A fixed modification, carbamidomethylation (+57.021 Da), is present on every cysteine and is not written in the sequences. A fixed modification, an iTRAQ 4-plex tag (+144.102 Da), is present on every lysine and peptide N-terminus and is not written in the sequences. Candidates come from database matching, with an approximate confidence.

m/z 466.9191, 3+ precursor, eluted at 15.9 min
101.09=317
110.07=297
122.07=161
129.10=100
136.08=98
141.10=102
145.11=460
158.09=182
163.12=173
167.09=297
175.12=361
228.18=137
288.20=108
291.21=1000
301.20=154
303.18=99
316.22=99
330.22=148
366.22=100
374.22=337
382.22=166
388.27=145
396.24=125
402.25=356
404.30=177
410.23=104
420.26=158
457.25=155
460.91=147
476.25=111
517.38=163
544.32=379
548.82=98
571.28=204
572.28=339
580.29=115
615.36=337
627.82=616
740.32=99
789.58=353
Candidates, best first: {"LKECCEK": "good"}
Modified residues: only the fixed ones
Chemical formula: C50[13C]9H103N14[15N]3O17S2
Theoretical neutral mass: 1397.7372 Da
Precursor mass error: -1.3 ppm
Intensity explained: 31%
Fragment annotation: tag ion 145.11; y1 291.21; b3^2+ 330.22; y2-18 402.25; b4^2+ 410.23; y2 420.26; prec-18^3+ 460.91; y6^2+ 571.28; y3 580.29; y4 740.32

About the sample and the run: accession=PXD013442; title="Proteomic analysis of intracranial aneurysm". The sample comes from Homo sapiens. The sample: material: brain vessel tissue; groups in itraq mix: control and three intracranial aneurysm subgroups (pooled). Cleavage enzyme: trypsin. Run on LTQ Orbitrap, fragmented with HCD.